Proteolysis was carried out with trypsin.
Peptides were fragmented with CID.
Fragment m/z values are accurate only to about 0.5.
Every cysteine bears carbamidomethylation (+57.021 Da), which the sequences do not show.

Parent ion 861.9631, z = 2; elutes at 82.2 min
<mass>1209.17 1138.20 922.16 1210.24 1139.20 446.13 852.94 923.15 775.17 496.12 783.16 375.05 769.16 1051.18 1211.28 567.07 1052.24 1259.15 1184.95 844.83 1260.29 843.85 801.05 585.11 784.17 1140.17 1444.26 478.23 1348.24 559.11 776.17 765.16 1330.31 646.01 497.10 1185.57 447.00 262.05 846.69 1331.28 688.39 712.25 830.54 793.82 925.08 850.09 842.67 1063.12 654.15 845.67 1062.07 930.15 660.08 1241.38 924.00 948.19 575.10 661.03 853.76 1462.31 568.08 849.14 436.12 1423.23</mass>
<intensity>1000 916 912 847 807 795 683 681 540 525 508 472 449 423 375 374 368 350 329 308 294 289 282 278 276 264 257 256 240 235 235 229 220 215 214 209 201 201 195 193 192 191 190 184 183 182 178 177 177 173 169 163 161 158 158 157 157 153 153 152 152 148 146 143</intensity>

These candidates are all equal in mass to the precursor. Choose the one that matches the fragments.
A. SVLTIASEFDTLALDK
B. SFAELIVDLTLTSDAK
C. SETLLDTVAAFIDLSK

Answer: A
Counting the matched b and y ions gives 17 for A, 1 for B and 3 for C.

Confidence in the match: 99%
Identified fragments:
y2: 262.05
y3: 375.05
y4: 446.13
y5: 559.11
y6: 660.08
y7: 775.17
y8: 922.16
y9: 1051.18
y10: 1138.20
y11: 1209.17
y13^2+: 712.25
y14^2+: 769.16
b6: 585.11
b8: 801.05
b9: 948.19
b10: 1063.12
b13: 1348.24
b5-18: 496.12
b6-18: 567.07
b7-18: 654.15
b8-18: 783.16
b9-18: 930.15
b13-18: 1330.31
precursor-18^2+: 852.94
y4 iso1: 447.00
b5-18 iso1: 497.10
b6-18 iso1: 568.08
y7 iso1: 776.17
b8-18 iso1: 784.17
y8 iso1: 923.15
y10 iso1: 1139.20
y11 iso1: 1210.24
b13-18 iso1: 1331.28